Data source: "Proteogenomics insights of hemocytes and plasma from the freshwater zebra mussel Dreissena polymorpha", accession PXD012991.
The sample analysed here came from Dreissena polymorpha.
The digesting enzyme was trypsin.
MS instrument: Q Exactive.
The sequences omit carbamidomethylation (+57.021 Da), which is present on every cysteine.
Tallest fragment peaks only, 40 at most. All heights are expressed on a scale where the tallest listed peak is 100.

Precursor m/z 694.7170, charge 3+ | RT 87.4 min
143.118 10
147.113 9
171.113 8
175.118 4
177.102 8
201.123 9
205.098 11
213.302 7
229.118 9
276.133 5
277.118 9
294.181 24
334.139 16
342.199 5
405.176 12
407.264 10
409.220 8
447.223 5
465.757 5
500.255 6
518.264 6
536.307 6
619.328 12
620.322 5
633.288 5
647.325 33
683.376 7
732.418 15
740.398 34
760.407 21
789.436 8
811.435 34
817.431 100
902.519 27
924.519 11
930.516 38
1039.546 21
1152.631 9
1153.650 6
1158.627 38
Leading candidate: RQGASFIGILDIAGFEIFK - 99%
Modifications: none
Molecular formula: C98H152N24O26
Theoretical neutral mass: 2081.1310 Da
Precursor mass error: -0.9 ppm
Taxon: Dreissena polymorpha
Observed mass: 2081.129 Da
Stretches of unproven order: R1-S5
Fragment annotation:
ion	m/z
y1	147.113
y2	294.181
y3	407.264
y4	536.307
y5	683.376
y6	740.398
y7	811.435
y8	924.519
y9	1039.546
y10	1152.631
b5	500.255
b6	647.325
b7	760.407
b8	817.431
b8^2	409.220
b9	930.516
b9^2	465.757
b11	1158.627
a6	619.328
a7	732.418
a8	789.436
a9	902.519
internal IG-28	143.118
internal IG	171.113
internal GF-28	177.102
internal LD-28	201.123
internal GF	205.098
internal LD	229.118
internal AGF	276.133
internal FE	277.118
internal GFE	334.139
internal ILD	342.199
internal AGFE	405.176
internal GFEI	447.223